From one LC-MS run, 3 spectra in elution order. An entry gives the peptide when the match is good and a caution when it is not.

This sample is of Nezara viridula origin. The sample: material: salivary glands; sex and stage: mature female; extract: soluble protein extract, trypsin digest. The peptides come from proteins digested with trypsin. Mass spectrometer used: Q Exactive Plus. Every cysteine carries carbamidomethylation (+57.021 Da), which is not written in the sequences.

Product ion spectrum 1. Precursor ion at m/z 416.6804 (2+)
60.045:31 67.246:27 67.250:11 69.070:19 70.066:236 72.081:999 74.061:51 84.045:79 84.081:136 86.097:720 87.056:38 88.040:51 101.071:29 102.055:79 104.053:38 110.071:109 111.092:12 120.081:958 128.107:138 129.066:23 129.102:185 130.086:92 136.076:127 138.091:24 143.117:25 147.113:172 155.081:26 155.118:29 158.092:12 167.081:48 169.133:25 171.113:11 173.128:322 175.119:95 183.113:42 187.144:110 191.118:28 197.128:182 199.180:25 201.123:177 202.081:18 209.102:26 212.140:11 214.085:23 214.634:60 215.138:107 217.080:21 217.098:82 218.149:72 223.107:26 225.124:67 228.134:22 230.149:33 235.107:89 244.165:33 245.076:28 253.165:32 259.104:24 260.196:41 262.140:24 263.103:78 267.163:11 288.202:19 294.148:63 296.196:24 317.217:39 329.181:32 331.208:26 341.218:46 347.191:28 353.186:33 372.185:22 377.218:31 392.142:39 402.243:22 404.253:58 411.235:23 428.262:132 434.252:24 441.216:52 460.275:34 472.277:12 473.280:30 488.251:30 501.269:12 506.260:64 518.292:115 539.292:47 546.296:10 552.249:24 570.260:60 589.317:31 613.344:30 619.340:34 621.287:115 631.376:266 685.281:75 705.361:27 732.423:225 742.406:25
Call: no reliable match

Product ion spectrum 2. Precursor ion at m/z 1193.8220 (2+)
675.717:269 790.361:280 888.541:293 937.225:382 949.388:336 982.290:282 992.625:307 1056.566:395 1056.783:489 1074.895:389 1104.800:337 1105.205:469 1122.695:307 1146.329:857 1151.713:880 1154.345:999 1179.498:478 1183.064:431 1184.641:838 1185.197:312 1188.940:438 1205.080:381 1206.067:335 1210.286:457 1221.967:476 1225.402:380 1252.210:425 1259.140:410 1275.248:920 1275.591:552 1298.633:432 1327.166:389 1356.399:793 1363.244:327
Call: no peptide assigned

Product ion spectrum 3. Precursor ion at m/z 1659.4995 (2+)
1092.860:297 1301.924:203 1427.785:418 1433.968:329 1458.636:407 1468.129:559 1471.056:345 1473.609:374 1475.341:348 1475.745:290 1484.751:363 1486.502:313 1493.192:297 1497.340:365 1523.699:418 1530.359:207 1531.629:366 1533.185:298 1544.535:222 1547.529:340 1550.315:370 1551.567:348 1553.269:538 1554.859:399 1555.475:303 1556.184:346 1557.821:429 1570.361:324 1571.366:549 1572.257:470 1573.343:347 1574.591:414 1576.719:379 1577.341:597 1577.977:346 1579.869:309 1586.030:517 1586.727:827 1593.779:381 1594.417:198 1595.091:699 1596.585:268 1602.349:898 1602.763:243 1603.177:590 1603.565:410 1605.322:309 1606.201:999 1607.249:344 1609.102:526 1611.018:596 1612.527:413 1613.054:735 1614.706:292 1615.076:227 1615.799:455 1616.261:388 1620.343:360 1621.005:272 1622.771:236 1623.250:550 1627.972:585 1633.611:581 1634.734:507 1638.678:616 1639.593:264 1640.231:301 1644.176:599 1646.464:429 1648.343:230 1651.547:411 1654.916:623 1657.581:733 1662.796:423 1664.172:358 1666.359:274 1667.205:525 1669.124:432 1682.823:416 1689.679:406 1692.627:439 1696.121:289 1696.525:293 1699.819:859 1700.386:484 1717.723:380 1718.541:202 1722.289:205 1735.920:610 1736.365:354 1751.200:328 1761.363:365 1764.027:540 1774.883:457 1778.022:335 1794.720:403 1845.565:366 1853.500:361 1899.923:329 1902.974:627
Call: none found